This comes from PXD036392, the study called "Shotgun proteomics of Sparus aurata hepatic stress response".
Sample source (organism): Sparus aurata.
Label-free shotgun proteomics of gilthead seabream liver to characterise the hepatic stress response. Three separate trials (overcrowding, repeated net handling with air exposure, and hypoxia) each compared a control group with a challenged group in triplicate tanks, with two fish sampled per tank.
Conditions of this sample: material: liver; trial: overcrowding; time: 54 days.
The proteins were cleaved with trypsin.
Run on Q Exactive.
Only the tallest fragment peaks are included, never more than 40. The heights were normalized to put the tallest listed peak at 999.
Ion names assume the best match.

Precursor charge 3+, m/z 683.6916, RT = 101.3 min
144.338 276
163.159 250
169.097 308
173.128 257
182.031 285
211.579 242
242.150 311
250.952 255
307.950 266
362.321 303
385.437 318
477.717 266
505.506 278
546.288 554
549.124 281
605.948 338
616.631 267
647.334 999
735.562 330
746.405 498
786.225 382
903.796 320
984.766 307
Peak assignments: 546.288 (y5); 647.334 (y6); 746.405 (y7); 242.150 (b3)
Best hit: AGIANLYGIAGSTNVTGDQVK
Probability correct: 60%
Other candidates: none
Observed mass: 2048.053 Da